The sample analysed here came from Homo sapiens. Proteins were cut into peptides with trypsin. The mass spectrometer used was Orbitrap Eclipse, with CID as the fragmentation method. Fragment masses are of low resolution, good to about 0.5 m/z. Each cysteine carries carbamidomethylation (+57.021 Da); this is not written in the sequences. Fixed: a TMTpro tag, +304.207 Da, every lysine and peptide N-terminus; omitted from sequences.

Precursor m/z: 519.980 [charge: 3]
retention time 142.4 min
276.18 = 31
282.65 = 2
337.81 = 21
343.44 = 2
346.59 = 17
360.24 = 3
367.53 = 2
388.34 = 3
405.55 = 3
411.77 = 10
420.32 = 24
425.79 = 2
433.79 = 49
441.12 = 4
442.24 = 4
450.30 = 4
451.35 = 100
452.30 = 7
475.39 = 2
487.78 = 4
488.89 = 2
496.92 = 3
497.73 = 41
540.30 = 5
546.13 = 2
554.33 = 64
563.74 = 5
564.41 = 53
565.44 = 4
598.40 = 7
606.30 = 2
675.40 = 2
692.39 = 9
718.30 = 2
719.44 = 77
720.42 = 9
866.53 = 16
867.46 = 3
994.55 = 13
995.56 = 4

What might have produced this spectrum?
DWIFQLK (confidence 99%)

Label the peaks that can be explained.
m/z 346.59: y3++
m/z 420.32: b1 or y4++
m/z 433.79: b4++
m/z 451.35: y1
m/z 452.30: y1 isotope
m/z 497.73: b5++
m/z 554.33: b6++
m/z 564.41: y2
m/z 565.44: y2 isotope
m/z 606.30: b2
m/z 692.39: y3
m/z 719.44: b3
m/z 720.42: b3 isotope
m/z 866.53: b4
m/z 867.46: b4 isotope
m/z 994.55: b5
m/z 995.56: b5 isotope

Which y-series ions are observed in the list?
y1, y2 and y3.

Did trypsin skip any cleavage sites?
No missed cleavages.

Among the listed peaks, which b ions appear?
b2, b3, b4, b5 and b6.

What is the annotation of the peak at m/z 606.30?
The m/z 606.30 peak is b2, meaning the first 2 residues (DW), charge 1+.